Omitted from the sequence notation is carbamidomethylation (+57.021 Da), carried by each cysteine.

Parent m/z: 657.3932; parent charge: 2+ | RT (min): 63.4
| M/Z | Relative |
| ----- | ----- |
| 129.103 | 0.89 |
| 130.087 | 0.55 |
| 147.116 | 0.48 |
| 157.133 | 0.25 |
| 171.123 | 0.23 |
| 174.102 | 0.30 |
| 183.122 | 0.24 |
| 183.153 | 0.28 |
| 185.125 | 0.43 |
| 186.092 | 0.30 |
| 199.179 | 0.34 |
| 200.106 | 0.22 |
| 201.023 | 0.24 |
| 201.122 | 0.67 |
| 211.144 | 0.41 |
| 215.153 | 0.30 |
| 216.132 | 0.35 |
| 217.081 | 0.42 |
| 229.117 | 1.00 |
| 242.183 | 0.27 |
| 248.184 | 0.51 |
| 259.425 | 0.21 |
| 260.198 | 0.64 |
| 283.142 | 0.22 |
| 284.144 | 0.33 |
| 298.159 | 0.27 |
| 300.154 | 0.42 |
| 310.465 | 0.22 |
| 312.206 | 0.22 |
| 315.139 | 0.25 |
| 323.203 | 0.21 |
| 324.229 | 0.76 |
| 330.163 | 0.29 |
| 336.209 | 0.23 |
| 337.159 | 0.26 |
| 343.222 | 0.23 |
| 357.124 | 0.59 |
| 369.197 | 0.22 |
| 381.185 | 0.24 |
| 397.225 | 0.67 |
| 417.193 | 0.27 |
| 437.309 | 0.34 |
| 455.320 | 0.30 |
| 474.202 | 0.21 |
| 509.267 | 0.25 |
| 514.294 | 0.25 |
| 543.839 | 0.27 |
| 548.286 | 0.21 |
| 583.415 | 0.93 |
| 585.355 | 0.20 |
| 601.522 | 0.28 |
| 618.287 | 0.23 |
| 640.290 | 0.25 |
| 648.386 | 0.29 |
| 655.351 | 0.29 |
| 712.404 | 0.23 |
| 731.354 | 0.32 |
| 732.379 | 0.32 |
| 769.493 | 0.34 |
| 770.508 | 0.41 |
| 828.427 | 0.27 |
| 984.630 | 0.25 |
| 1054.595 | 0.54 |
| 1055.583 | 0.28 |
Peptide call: LDTSKWPLLLK - confident
Elemental formula: C63H104N14O16; Precursor error: -2.8 ppm; Explained intensity: 40%; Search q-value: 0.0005; Organism: Chlamydomonas reinhardtii; Residues whose order the peaks leave open: L1-D2
Fragment matches: 147.116 (y1) | 260.198 (y2) | 583.415 (y5) | 769.493 (y6) | 984.630 (y8) | 229.117 (b2) | 330.163 (b3) | 417.193 (b4) | 828.427 (b7) | 1054.595 (b9) | 129.103 (y1-H2O) | 130.087 (y1-NH3) | 201.122 (a2) | 648.386 (parent-H2O++) | 324.229 (internal PLL) | 397.225 (internal WPL) | 437.309 (internal PLLL)

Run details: Organism(s): Chlamydomonas reinhardtii. The enzyme used for digestion was trypsin. What were the spectra measured on? maXis.